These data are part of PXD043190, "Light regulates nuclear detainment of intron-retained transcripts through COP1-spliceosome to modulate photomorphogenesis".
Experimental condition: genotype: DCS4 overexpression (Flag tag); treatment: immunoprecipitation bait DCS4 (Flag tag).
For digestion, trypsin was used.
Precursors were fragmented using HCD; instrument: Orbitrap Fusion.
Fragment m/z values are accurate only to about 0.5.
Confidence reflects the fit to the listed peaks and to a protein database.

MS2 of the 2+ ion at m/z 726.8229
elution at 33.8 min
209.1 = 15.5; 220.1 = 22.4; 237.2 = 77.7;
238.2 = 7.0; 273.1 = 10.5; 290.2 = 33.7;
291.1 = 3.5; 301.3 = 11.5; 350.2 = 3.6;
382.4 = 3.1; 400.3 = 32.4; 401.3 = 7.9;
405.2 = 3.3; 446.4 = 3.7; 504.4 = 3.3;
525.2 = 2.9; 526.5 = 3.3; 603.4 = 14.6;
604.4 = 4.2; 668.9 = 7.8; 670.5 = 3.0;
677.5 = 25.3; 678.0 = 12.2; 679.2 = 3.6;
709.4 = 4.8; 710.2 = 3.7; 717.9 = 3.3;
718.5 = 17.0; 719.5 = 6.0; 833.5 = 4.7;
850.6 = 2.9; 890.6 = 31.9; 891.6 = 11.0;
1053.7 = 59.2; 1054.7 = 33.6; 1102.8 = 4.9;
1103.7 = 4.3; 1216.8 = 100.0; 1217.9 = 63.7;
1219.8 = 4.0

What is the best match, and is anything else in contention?
VHYYGDDVVDDR
Confidence: 0.99

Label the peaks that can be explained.
209.1 a(2), 220.1 b(2)-NH3, 237.2 b(2), 290.2 y(2), 382.4 b(3)-H2O, 400.3 b(3), 401.3 b(3)+i, 405.2 y(3), 504.4 y(4), 603.4 y(5), 604.4 y(5)+i, 677.5 y(11)^2, 717.9 parent-H2O^2, 718.5 y(6), 719.5 y(6)+i, 833.5 y(7), 850.6 b(7), 890.6 y(8), 891.6 y(8)+i, 1053.7 y(9), 1054.7 y(9)+i, 1216.8 y(10), 1217.9 y(10)+i

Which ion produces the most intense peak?
m/z 1216.8 is assigned as y(10), that is, the last 10 residues (YYGDDVVDDR), charge 1+.

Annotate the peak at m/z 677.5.
The signal at m/z 677.5 corresponds to y(11)^2, namely the last 11 residues (HYYGDDVVDDR), charge 2+.

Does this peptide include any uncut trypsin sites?
The peptide contains none.